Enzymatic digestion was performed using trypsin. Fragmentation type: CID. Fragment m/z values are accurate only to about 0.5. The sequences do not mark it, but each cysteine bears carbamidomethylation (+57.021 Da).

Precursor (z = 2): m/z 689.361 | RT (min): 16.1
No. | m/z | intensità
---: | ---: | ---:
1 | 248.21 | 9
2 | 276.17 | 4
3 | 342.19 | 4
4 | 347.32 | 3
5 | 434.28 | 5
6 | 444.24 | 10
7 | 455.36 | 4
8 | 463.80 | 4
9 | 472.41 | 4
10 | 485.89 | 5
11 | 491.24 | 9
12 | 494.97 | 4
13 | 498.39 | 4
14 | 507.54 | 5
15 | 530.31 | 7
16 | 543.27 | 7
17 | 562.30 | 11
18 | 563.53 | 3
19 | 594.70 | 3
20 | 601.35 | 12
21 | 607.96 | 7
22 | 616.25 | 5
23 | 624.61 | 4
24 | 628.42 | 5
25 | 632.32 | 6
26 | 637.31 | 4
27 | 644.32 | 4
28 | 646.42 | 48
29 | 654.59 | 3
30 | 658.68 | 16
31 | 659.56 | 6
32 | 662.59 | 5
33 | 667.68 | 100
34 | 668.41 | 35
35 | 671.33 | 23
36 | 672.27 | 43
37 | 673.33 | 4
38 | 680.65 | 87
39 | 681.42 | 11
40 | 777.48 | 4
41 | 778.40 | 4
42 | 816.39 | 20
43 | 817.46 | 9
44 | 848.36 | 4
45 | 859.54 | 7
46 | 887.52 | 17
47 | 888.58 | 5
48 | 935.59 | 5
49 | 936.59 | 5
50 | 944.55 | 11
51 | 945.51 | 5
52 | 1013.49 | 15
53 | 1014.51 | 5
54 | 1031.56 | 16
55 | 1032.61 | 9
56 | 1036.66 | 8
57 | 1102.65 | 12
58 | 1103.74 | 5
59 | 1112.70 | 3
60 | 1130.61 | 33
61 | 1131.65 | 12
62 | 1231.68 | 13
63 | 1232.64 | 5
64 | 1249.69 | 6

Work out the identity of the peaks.
248.21 y2
347.32 y3
434.28 y4
491.24 y5
562.30 y6
777.48 y8
935.59 y10
1036.66 y11
342.19 b3
530.31 b5
601.35 b6
816.39 b8
887.52 b9
444.24 b9(2+)
944.55 b10
1031.56 b11
1130.61 b12
1231.68 b13
671.33 b7-NH3
1013.49 b11-H2O
1112.70 b12-H2O
859.54 a9
1102.65 a12
680.65 prec-H2O(2+)
817.46 b8 13C
888.58 b9 13C
945.51 b10 13C
1032.61 b11 13C
1131.65 b12 13C
1232.64 b13 13C

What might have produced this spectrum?
[Carbamyl]-AARTSASQAGSVTK [90%]

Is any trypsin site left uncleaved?
1; cleavage was missed after R3.

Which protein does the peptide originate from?
tRNA nuclease WapA (wapA, Q07833), residues 1491 to 1504.